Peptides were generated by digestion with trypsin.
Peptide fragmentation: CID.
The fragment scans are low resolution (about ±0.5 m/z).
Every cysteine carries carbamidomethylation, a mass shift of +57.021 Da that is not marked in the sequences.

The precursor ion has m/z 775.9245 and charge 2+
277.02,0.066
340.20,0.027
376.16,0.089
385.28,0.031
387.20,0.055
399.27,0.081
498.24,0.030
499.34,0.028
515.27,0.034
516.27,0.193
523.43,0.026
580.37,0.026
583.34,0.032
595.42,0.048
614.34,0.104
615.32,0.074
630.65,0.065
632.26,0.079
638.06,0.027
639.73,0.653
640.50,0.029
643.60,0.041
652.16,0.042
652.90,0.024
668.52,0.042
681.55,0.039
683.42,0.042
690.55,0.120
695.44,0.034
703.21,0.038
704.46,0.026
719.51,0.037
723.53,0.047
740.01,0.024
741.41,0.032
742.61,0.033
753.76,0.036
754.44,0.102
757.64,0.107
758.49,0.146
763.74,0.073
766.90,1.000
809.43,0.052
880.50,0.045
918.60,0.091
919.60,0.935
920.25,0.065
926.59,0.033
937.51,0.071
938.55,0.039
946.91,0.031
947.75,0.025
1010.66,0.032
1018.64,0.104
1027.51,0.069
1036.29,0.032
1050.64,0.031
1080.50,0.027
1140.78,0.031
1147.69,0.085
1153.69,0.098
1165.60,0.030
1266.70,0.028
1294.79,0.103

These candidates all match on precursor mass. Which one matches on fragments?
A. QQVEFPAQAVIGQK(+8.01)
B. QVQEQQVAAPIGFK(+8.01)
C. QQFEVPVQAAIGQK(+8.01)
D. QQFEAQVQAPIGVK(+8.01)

C
How many b and y ions match? 5 for A, 3 for B, 9 for C and 4 for D.

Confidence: 0.99
Interpreted peaks:
766.90 → prec-H2O++
919.60 → y_9
516.27 → b_4-NH3
614.34 → b_5-H2O
1018.64 → y_10
1294.79 → y_12
376.16 → a_3
1147.69 → y_11
632.26 → b_5
1027.51 → b_9
387.20 → b_3-NH3
595.42 → y_6
723.53 → y_7
515.27 → b_4-H2O
1080.50 → b_10-H2O
340.20 → y_3